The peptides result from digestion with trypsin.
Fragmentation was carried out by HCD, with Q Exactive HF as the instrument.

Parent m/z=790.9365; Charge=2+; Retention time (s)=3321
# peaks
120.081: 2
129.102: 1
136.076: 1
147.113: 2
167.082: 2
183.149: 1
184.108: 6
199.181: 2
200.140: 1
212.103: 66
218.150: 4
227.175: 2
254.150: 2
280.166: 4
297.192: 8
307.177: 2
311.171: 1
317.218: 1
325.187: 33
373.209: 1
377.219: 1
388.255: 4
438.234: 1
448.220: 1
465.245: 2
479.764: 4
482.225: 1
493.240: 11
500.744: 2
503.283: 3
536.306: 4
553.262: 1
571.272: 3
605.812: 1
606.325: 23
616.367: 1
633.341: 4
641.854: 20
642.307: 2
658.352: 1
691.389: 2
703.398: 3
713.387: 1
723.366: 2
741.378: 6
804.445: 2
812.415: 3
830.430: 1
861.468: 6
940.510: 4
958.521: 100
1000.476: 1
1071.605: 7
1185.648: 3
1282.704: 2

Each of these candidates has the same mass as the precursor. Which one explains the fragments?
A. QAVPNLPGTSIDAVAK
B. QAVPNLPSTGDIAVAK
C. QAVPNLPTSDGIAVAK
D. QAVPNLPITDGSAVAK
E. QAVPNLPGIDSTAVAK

A, peptide QAVPNLPGTSIDAVAK.

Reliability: 0.99
Matched peaks: y10 (958.521), internal PN (212.103), internal PNL (325.187), b6-NH3 (606.325), y13++ (641.854), b5-NH3 (493.240), y11 (1071.605), y9 (861.468), internal PN-CO (184.108), y2 (218.150), y13-NH3++ (633.341), y10++ (479.764), y10-H2O (940.510), y4 (388.255), y11++ (536.306), y7 (703.398), internal PGTSID (571.272), y12 (1185.648), y5 (503.283), y1 (147.113), y13 (1282.704), y8 (804.445), y14++ (691.389), internal VPN (311.171), y1-H2O (129.102), y3 (317.218), y6 (616.367), y2-H2O (200.140)